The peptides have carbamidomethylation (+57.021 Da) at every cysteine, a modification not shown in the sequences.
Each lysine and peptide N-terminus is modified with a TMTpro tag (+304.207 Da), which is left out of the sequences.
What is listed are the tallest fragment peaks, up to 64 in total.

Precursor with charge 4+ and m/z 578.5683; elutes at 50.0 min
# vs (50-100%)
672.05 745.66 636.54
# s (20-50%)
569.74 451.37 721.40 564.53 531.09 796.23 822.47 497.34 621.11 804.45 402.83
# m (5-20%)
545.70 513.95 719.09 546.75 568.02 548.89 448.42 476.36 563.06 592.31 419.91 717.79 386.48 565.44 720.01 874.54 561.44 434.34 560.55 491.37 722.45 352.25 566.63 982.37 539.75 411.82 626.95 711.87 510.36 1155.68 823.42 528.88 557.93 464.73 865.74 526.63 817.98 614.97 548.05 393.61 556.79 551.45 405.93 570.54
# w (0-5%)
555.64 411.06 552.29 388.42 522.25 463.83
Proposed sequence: EGTETFADHREGILK (confidence 99%)
Mods: only the fixed ones; Molecular formula: C89[13C]14H165N23[15N]4O32; Calculated monoisotopic mass: 2310.2465 Da; Error: -1.0 ppm; Matched intensity: 59%; Bond coverage: 12 of 14
Interpreted peaks: y7 3+ (386.48), b1 (434.34), y9 3+ (448.42), y1 (451.37), b2 (491.37), y10 3+ (497.34), y6 2+ (510.36), y11 3+ (531.09), b12 3+ (545.70), y2 (564.53), y2 iso1 (565.44), b3 (592.31), y8 2+ (636.54), y9 2+ (672.05), b4 (721.40), b4 iso1 (722.45), y10 2+ (745.66), y11 2+ (796.23), b5-H2O (804.45), b12 2+ (817.98), b5 (822.47), b5 iso1 (823.42), b13 2+ (874.54), b8 (1155.68)

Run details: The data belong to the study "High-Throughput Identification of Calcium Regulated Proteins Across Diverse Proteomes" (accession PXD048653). Sampled organism(s): Homo sapiens. Recorded for this sample: strain: HEK293T; material: cell lysate, soluble fraction after heating; treatment: thermal gradient 42-62 °C (PISA); fraction: 2. Digested with trypsin. The instrument was Orbitrap Eclipse, and the fragmentation method was CID. Fragment tolerance: 0.5 m/z.